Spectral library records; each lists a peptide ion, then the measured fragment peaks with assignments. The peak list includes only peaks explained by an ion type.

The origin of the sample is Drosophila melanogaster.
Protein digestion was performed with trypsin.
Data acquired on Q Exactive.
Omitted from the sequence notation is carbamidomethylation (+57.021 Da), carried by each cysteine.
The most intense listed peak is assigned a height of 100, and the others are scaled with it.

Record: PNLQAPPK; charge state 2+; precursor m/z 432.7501
> 101.071,5 [imm Q]
> 129.102,100 [y1-18]
> 130.086,5 [y1-17]
> 147.113,15 [y1]
> 195.077,3 [b2-17]
> 212.103,37 [b2]
> 226.155,4 [y2-18]
> 244.166,32 [y2]
> 313.187,3 [int LQA]
> 325.187,10 [b3]
> 341.219,66 [y3]
> 412.257,20 [y4]
> 453.242,3 [b4]
> 507.255,5 [b5-17]
> 524.282,15 [b5]
> 540.309,4 [y5]
> 653.393,3 [y6]
> 767.444,6 [y7]
> 864.492,5 [precursor]
Match probability: 99%

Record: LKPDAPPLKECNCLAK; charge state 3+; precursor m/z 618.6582
> 129.102,100 [y1-18]
> 130.086,3 [y1-17]
> 147.113,5 [y1]
> 200.140,1 [y2-18]
> 201.124,1 [y2-17]
> 218.150,3 [y2]
> 242.186,11 [b2]
> 284.123,8 [int PDA]
> 381.175,1 [int PDAP]
> 436.293,1 [int PPLK]
> 591.313,2 [int PDAPPL]
> 616.811,2 [y10^2+]
> 673.357,2 [b12-18^2+]
> 700.853,10 [y12^2+]
> 758.363,2 [y13^2+]
> 765.335,1 [y6]
> 806.893,27 [y14^2+]
> 894.378,4 [y7]
> 1232.607,4 [y10]
> 1329.666,38 [y11]
> 1595.757,4 [y14-17]
Match probability: 99%